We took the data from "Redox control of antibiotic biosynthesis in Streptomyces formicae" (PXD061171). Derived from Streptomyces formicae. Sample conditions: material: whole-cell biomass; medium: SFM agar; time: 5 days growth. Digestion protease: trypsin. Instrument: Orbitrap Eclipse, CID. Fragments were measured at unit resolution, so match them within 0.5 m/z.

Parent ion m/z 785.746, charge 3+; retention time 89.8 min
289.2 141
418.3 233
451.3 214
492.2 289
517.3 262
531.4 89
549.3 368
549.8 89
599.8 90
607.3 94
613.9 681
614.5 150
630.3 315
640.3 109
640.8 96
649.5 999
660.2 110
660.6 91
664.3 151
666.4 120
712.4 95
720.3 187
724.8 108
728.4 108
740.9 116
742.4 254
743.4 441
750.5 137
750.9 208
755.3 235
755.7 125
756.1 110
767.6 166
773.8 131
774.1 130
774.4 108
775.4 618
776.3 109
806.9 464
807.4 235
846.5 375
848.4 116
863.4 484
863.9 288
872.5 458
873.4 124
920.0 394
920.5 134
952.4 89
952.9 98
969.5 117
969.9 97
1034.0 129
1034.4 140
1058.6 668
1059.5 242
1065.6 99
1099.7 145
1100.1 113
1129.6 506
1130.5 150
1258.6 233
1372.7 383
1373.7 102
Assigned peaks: [(289.2, "y2 +NR"), (517.3, "y4 +VE"), (630.3, "y5 +L"), (743.4, "y6 +I"), (872.5, "y7 +E"), (1058.6, "y8 +W"), (1129.6, "y9 +A"), (1258.6, "y10 +E"), (1372.7, "y11 +N"), (755.3, "y12(2+) +H"), (848.4, "y14(2+) +N[+0.9840]A"), (531.4, "b2 +[+304.2071]-LI"), (775.4, "b4 +EN[+0.9840]"), (846.5, "b5 +A"), (492.2, "b6(2+) +H"), (549.3, "b7(2+) +N"), (613.9, "b8(2+) +E"), (649.5, "b9(2+) +A"), (742.4, "b10(2+) +W"), (806.9, "b11(2+) +E"), (863.4, "b12(2+) +I"), (920.0, "b13(2+) +L"), (1034.0, "b15(2+) +VE"), (640.3, "b9-18(2+)"), (418.3, "b1 or y3"), (969.5, "b14(2+) or y16(2+)"), (776.3, "b4+i"), (873.4, "y7+i"), (1059.5, "y8+i"), (1130.5, "y9+i"), (1373.7, "y11+i")]
Candidates:
1. [+304.2071]-LIEN[+0.9840]AHNEAWEILVENR (prob. 0.98)
Modifications: a TMTpro tag on the N-terminus and deamidation on N4
Chemical formula: C98[13C]7H164N26[15N]2O33
Matched intensity: 70%
Backbone bonds with an ion: 13 of 16
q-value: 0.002
Neutral mass: 2354.216 Da
Residues whose order the peaks leave open: L1-I2, V14-E15, N16-R17